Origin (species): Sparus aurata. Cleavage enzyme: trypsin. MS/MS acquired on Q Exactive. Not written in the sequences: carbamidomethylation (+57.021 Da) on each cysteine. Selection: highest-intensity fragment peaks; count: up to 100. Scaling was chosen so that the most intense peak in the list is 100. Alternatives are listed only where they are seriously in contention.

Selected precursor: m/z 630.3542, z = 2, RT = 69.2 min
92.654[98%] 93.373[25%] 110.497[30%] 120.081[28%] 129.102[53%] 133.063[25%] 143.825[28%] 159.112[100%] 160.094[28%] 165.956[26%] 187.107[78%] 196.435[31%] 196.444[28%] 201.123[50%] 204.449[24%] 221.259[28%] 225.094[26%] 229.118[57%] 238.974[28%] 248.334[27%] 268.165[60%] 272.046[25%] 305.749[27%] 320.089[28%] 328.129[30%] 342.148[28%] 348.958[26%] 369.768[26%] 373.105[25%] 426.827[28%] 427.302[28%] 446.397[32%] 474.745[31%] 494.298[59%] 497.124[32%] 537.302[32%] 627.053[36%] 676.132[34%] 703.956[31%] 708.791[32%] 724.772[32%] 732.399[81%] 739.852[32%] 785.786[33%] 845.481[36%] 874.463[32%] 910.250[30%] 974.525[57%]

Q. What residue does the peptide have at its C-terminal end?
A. K, lysine.

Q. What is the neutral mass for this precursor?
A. That works out to 1258.694 Da: (m/z − 1.00728) × 2.

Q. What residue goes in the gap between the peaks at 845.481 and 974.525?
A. The distance between the peaks is 129.044, which fits the residue mass of glutamate (E), 129.043.

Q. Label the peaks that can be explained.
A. 494.30 y4 | 732.40 y6 +TH | 845.48 y7 +L | 974.53 y8 +E | 537.30 y9^2 +V | 187.11 b2 +VS | 129.10 y1-18 | 268.17 b3-18 | 159.11 a2 | 120.08 F immonium

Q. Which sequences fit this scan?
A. VSVELTHSLFK
Probability correct: 99%

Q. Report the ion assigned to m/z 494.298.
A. The peak at m/z 494.298 comes from y4, that is, the last 4 residues (SLFK), charge 1+.

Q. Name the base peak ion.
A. The signal at m/z 159.112 corresponds to a2, namely the first 2 residues (VS), charge 1+, minus CO.